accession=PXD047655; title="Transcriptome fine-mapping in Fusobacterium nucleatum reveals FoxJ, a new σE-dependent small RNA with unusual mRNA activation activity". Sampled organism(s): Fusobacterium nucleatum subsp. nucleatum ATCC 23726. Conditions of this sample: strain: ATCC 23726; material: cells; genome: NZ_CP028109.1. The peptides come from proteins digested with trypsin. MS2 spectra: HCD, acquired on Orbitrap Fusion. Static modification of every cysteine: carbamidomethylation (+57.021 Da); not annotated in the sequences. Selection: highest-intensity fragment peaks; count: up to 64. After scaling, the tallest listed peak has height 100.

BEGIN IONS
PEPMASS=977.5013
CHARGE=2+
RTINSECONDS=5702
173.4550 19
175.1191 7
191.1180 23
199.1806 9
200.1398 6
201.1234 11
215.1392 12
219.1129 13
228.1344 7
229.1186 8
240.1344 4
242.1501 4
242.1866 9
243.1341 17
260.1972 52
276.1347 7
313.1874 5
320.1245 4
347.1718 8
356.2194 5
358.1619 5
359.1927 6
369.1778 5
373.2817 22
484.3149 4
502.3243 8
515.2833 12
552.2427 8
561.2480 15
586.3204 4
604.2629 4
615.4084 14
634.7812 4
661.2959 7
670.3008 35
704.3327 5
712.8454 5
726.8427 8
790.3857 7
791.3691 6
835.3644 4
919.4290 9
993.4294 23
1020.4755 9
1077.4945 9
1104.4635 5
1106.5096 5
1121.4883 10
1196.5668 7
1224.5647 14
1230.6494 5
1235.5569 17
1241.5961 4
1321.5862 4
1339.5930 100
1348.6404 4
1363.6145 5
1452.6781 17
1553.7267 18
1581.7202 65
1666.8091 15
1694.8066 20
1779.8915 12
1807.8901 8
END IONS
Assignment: AFQGTERETGFDLELLK (secure)
Mods: none
Formula: C87H136N22O29
Monoisotopic mass: 1952.9844 Da
Explained intensity: 74%
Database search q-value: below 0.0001
Protein's organism: Fusobacterium nucleatum
Residues whose order the peaks leave open: A1-F2, G4-R7
Peak assignments: 191.12 [a2], 201.12 [int. DL-CO], 215.14 [int. LE-CO], 219.11 [b2], 229.12 [int. DL], 242.19 [y2-H2O], 243.13 [int. LE], 260.20 [y2], 276.13 [int. FQ], 320.12 [int. GFD], 347.17 [b3], 356.22 [int. LEL], 358.16 [int. DLE], 373.28 [y3], 484.31 [y4-H2O], 502.32 [y4], 615.41 [y5], 661.30 [b12-H2O++], 670.30 [b12++], 726.84 [b13++], 790.39 [b7], 791.37 [b14++], 919.43 [b8], 1020.48 [b9], 1077.49 [b10], 1196.57 [a11], 1224.56 [b11], 1321.59 [b12-H2O], 1339.59 [b12], 1452.68 [b13], 1553.73 [a14], 1581.72 [b14], 1666.81 [a15], 1694.81 [b15], 1779.89 [a16], 1807.89 [b16]